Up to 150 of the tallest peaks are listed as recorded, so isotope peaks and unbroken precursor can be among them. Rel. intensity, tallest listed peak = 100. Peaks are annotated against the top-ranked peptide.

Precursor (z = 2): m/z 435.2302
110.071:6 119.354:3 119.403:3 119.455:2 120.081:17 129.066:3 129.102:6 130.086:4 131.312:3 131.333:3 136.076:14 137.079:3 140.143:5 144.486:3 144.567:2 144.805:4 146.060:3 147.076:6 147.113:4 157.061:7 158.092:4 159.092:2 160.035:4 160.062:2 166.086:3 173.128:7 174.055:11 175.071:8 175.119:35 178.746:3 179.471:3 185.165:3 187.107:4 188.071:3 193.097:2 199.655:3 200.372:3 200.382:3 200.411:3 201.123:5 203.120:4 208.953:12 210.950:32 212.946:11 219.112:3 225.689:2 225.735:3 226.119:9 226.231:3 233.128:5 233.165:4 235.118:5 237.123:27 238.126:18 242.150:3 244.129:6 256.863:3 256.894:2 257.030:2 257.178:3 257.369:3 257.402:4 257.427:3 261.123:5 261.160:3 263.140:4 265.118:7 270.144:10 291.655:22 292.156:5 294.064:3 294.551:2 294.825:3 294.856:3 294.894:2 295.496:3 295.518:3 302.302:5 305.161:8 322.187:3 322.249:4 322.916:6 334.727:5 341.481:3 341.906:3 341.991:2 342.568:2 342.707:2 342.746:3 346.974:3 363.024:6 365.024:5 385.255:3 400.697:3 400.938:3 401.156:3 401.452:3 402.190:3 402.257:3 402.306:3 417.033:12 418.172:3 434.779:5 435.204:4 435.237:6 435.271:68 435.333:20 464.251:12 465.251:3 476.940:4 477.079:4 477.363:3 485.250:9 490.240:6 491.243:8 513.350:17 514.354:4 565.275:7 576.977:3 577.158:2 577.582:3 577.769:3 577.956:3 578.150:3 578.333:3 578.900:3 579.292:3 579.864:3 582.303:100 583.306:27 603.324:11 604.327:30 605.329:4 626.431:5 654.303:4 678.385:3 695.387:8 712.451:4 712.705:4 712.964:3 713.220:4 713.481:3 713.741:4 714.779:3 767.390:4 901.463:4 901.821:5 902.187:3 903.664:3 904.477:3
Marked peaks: 175.119 is y1 +R; 322.187 is y2 +F; 485.250 is y3 +Y; 582.303 is y4 +P; 291.655 is y4^2+; 695.387 is y5 +I; 175.071 is b2 +SS; 158.092 is y1-NH3; 305.161 is y2-NH3; 565.275 is y4-NH3; 157.061 is b2-H2O; 270.144 is b3-H2O; 147.076 is a2; 120.081 is imm F; 136.076 is imm Y; 137.079 is imm Y 13C; 292.156 is y4^2+ 13C; 583.306 is y4 13C
Sequence: SSIPYFR
Confidence: 0.99
Calculated mass: 868.4443 Da | Precursor error: +1.8 ppm | Intensity explained: 29% | Neutral mass: 868.446 Da

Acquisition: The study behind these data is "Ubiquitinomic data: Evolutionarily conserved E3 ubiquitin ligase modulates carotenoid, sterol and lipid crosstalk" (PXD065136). Derived from Phaffia rhodozyma. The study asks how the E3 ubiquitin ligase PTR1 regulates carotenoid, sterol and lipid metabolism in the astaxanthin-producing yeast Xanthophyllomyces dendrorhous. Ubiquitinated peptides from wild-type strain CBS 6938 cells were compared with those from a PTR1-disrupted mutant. The protease used was trypsin. For these measurements the instrument was Q Exactive HF-X and fragmentation was done by HCD.